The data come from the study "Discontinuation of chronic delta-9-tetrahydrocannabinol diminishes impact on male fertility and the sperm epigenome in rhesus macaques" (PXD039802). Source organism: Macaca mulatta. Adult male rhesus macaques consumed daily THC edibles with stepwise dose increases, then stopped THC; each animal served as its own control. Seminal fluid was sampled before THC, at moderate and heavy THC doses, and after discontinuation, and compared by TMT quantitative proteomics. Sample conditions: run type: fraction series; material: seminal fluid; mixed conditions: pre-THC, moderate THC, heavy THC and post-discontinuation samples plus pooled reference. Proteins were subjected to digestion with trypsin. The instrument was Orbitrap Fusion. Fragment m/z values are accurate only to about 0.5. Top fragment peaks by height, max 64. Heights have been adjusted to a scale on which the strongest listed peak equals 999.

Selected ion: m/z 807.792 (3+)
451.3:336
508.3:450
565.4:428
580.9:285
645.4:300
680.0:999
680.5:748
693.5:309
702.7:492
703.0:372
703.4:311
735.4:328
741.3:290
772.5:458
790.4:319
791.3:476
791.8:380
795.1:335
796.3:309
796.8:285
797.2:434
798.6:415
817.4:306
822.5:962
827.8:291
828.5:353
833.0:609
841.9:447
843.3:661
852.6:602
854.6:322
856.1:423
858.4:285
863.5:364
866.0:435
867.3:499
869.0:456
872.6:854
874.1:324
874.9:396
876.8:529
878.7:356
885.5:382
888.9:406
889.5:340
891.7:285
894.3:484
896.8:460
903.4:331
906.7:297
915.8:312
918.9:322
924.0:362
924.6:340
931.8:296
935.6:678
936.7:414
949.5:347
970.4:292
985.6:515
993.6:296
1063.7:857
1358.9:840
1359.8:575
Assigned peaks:
- 508.3: y4
- 645.4: y5 +H
- 872.6: y7 +NL
- 985.6: y8 +L
- 1358.9: y11 +PLY
- 680.0: y11 2+
- 565.4: b2 +[TMTpro]-LF
- 693.5: b3 +Q
- 822.5: b4 +E
- 935.6: b5 +L
- 1063.7: b6 +Q
- 580.9: b7 2+ +P
- 936.7: b5 13C
- 1359.8: y11 13C
Possible identities: {"[TMTpro]-LFQELQPLYLNLHAYVR": "confident, 99%"}
Modifications: a TMTpro tag on the N-terminus | Molecular formula: C109[13C]7H178N26[15N]2O28 | Calculated monoisotopic mass: 2420.3541 Da | Explained intensity: 30% | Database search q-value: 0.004 | Measured neutral mass: 2420.354 Da